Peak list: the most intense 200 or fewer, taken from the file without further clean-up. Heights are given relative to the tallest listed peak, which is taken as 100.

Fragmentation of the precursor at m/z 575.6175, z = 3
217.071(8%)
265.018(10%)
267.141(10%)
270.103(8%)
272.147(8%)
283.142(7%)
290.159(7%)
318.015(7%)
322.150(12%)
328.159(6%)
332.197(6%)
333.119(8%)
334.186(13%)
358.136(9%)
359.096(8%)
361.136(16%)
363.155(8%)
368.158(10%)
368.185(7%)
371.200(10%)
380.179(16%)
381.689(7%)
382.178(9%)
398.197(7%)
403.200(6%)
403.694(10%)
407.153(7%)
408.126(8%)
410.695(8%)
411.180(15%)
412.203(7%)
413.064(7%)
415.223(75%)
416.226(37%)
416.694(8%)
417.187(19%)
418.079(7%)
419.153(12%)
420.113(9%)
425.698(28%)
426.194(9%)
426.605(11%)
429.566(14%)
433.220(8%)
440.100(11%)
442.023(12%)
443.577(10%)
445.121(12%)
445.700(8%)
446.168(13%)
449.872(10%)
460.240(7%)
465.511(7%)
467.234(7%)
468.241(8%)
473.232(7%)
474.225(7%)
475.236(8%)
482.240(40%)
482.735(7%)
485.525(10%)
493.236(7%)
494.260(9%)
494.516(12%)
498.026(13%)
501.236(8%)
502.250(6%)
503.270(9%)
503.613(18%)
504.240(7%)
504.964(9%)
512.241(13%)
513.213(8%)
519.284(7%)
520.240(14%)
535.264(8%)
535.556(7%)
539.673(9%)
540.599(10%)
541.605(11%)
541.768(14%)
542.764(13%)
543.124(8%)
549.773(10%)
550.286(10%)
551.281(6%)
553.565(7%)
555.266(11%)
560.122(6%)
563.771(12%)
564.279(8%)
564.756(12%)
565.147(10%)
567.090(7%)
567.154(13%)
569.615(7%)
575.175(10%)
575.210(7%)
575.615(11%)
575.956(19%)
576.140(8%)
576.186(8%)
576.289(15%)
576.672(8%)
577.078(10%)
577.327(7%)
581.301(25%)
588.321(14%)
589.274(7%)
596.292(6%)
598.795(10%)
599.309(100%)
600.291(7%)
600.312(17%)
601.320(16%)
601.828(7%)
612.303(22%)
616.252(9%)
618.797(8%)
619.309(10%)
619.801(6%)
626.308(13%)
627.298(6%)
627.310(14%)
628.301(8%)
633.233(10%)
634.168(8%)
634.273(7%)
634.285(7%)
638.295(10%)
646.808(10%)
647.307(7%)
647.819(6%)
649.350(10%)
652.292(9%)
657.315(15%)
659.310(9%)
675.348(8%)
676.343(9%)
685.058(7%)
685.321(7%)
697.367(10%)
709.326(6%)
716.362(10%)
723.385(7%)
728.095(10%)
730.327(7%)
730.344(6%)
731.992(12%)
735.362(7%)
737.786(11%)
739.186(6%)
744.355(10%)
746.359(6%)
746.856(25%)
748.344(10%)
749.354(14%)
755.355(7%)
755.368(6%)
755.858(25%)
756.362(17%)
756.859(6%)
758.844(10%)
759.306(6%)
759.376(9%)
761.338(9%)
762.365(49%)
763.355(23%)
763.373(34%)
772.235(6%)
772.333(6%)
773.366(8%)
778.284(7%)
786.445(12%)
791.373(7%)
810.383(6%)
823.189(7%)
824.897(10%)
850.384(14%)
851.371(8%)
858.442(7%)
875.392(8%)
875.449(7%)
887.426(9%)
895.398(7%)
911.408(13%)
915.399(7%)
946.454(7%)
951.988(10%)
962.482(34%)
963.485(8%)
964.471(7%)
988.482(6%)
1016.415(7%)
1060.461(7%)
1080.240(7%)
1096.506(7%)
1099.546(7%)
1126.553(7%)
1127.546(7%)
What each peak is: 381.689 is y7²⁺; 382.178 is b6²⁺; 398.197 is y4-NH3; 411.180 is internal C[Carbamidomethyl]LH; 415.223 is y4; 416.226 is y4 isotope; 416.694 is b7-H2O²⁺; 417.187 is b7-NH3²⁺; 425.698 is b7²⁺; 473.232 is b8-H2O²⁺; 475.236 is internal LHHS; 482.240 is b8²⁺; 502.250 is y5; 541.768 is y10-NH3²⁺; 550.286 is y10²⁺; 555.266 is b9-NH3²⁺; 563.771 is b9²⁺; 569.615 is p-H2O³⁺; 575.615 is p³⁺; 581.301 is y6-H2O; 599.309 is y6; 600.312 is y6 isotope; 612.303 is b10²⁺; 618.797 is y11²⁺; 626.308 is b5; 646.808 is b11-H2O²⁺; 647.307 is b11-H2O²⁺ isotope; 675.348 is y12²⁺; 735.362 is a6; 744.355 is y7-H2O; 746.359 is y13-H2O²⁺; 746.856 is y13-NH3²⁺; 755.355 is y13²⁺; 762.365 is y7; 763.355 is b6; 763.373 is y7 isotope; 850.384 is b7; 858.442 is y8-NH3; 875.449 is y8; 946.454 is b8-NH3; 962.482 is y9; 963.485 is y9 isotope; 1099.546 is y10; 1126.553 is b9
Best match: SKC[Carbamidomethyl]LHHSIYPSPGNK [0.99]
Molecular formula: C75H117N23O22S; Calculated mass: 1723.8464 Da; Error: -9.1 ppm; Explained intensity: 36%; Bond coverage: 10 of 14; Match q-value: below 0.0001

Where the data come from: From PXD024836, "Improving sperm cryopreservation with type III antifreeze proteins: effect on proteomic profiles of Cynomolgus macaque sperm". Conditions of this sample: organism: Macaca fascicularis; material: sperm. Protein cleavage by trypsin. Data acquired on timsTOF Pro.